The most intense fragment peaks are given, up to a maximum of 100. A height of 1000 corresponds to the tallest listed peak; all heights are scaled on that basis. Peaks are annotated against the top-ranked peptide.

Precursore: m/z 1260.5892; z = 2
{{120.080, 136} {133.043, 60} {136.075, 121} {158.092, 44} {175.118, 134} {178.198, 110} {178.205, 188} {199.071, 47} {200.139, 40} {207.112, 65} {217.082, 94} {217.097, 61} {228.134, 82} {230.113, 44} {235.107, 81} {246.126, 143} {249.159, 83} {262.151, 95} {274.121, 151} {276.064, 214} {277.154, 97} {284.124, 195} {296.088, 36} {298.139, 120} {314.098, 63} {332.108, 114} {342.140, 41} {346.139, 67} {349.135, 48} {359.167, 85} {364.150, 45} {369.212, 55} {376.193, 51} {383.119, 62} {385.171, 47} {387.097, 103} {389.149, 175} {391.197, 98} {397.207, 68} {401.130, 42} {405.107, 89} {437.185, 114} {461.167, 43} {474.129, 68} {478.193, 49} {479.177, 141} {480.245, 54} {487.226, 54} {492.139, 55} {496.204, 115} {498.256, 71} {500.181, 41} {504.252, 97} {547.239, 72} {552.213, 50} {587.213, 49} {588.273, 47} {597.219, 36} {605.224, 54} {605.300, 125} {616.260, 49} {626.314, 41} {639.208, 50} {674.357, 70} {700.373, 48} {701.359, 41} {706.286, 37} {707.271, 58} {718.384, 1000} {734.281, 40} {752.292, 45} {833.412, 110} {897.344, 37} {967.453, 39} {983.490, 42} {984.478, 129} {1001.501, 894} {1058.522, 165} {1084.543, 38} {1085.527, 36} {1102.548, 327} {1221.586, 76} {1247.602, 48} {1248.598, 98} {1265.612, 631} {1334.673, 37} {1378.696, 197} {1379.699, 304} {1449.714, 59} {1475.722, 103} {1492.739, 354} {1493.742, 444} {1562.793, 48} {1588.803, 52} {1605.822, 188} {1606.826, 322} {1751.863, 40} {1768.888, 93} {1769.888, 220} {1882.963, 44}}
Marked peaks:
  175.118 y(1) +R
  262.151 y(2) +S
  376.193 y(3) +N
  504.252 y(4) +Q
  605.300 y(5) +T
  718.384 y(6) +L
  833.412 y(7) +D
  1001.501 y(9) +PA
  1102.548 y(10) +T
  1265.612 y(11) +Y
  1378.696 y(12) +I
  1492.739 y(13) +N
  1605.822 y(14) +L
  1768.888 y(15) +Y
  235.107 b(2) +FS
  364.150 b(3) +E
  479.177 b(4) +D
  639.208 b(5) +C(cam)
  752.292 b(6) +L
  158.092 y(1)-NH3
  359.167 y(3)-NH3
  487.226 y(4)-NH3
  588.273 y(5)-NH3
  700.373 y(6)-H2O
  701.359 y(6)-NH3
  983.490 y(9)-H2O
  984.478 y(9)-NH3
  1084.543 y(10)-H2O
  1085.527 y(10)-NH3
  1247.602 y(11)-H2O
  1475.722 y(13)-NH3
  1588.803 y(14)-NH3
  1751.863 y(15)-NH3
  217.097 b(2)-H2O
  346.139 b(3)-H2O
  461.167 b(4)-H2O
  734.281 b(6)-H2O
  897.344 b(7)-H2O
  207.112 a(2)
  199.071 int SE-H2O
  200.139 int LN-CO
  217.082 int SE
  228.134 int LN
  230.113 int TQ
  246.126 int C(cam)L-CO
  249.159 int LY-CO
  274.121 int C(cam)L
  276.064 int DC(cam)
  277.154 int LY
  284.124 int PAD
  314.098 int SED-H2O
  332.108 int SED
  385.171 int TPAD
  387.097 int EDC(cam)-H2O
  389.149 int DC(cam)L
  391.197 int YLN
  397.207 int PADL
  405.107 int EDC(cam)
  437.185 int C(cam)LY
  492.139 int SEDC(cam)
  498.256 int PADLT
  552.213 int DC(cam)LY
  626.314 int PADLTQ
  120.080 Imm-F
  133.043 Imm-C(cam)
  136.075 Imm-Y
  1379.699 y(12) isotope
  1493.742 y(13) isotope
  1606.826 y(14) isotope
Interpretation: FSEDC(cam)LYLNIYTPADLTQNSR
Conf.: 0.99
Could also be: -
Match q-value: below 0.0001 | Source protein: Liver carboxylesterase 1 (Ces1, Q8VCC2) | Protein's organism: Mus musculus | Measured neutral mass: 2519.164 Da

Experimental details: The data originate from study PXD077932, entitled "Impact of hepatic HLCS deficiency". The sample originates from Mus musculus. Sample details: run type: fraction series; material: liver; genotype: Hlcs floxed; time: 24 h fasted; tmt mix: eGFP-injected control and iCre-injected Hlcs liver knockout; fraction: 15. Proteins were cut into peptides with trypsin. Acquisition: HCD on Orbitrap Fusion Lumos.